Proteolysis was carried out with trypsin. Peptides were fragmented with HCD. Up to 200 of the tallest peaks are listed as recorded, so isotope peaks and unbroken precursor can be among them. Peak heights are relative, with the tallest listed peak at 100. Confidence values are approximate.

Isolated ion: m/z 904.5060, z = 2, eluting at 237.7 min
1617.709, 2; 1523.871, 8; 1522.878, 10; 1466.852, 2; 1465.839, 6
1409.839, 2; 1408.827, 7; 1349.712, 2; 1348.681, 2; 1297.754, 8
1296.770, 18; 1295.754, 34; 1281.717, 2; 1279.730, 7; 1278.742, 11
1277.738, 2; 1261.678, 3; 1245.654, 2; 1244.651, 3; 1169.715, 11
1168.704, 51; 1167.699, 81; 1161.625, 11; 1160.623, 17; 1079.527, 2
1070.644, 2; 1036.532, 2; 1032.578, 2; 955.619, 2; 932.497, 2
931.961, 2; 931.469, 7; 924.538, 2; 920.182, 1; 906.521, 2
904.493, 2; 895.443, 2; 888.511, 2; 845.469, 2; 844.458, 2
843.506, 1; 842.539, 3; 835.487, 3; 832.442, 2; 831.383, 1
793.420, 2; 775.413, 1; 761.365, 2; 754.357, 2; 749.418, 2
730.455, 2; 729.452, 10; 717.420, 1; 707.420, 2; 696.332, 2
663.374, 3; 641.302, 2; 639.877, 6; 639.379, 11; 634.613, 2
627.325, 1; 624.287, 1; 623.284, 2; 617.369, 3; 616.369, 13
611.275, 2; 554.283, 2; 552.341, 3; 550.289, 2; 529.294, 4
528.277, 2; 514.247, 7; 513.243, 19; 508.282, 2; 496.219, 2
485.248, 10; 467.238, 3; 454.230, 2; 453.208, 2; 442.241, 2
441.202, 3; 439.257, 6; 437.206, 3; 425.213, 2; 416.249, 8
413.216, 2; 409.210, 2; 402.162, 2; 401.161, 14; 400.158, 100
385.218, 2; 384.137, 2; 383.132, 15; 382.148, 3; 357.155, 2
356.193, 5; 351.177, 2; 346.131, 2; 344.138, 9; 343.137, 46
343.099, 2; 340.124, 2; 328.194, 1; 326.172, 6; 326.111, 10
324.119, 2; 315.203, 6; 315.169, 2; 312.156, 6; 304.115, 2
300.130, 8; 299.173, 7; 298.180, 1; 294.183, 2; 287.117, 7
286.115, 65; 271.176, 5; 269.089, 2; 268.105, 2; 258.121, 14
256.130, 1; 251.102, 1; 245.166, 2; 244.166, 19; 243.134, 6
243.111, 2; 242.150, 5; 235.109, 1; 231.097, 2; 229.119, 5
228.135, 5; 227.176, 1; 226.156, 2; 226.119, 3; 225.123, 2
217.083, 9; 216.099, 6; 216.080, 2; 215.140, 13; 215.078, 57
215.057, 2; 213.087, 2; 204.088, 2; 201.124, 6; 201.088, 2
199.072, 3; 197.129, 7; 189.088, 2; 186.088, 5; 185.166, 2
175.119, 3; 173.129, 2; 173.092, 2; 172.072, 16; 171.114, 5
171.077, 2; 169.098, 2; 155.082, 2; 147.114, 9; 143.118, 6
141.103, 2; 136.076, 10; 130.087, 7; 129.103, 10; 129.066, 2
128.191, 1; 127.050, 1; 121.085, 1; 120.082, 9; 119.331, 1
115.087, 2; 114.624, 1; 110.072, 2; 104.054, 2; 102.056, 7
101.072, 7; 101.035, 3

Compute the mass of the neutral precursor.
1806.997 Da [(m/z − 1.00728) × 2].

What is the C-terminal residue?
Lysine, i.e. K.

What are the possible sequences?
#1 [+43.0058]-GNAGGIQPDLLISLTAPK - 0.99

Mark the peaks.
101.035: b1, 101.072: imm. Q, 129.066: internal AG, 129.103: y1-H2O, 130.087: y1-NH3, 141.103: internal AP-CO, 143.118: internal GI-CO, 147.114: y1, 155.082: internal TA-H2O, 169.098: internal AP, 171.114: internal GI, 173.092: internal TA, 173.129: internal IS-CO, 186.088: internal NA, 197.129: internal LT-H2O, 201.124: internal IS, 213.087: internal PD, 215.078: b2, 215.140: internal LT, 216.080: b2 13C, 226.119: internal QP, 226.156: y2-H2O, 227.176: internal LL, 228.135: internal GGI, 229.119: internal DL, 242.150: internal IQ, 243.111: internal NAG, 244.166: y2, 258.121: a3, 268.105: b3-H2O, 269.089: b3-NH3, 286.115: b3, 287.117: b3 13C, 298.180: y3-NH3, 299.173: internal GIQ, 300.130: internal NAGG, 315.203: y3, 326.111: b4-NH3, 326.172: internal PDL, 343.137: b4, 344.138: b4 13C, 356.193: internal GGIQ, 382.148: b5-H2O, 383.132: b5-NH3, 384.137: b5-NH3 13C, 400.158: b5, 401.161: b5 13C, 402.162: b5 13C2, 416.249: y4, 439.257: internal PDLL, 454.230: internal IQPD, 485.248: a6, 496.219: b6-NH3, 513.243: b6, 514.247: b6 13C, 552.341: internal PDLLI, 616.369: y6, 617.369: y6 13C, 623.284: b7-H2O, 624.287: b7-H2O 13C, 639.379: y12-H2O²⁺, 639.877: y12-H2O²⁺ 13C, 641.302: b7, 729.452: y7, 730.455: y7 13C, 842.539: y8, 845.469: y17-H2O²⁺, 955.619: y9, 1070.644: y10, 1167.699: y11, 1168.704: y11 13C, 1169.715: y11 13C2, 1277.738: y12-H2O, 1278.742: y12-NH3, 1295.754: y12, 1408.827: y13, 1409.839: y13 13C, 1522.878: y15, 1523.871: y15 13C

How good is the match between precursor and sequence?
theoretical_mz=904.4993; error=+7.5 ppm.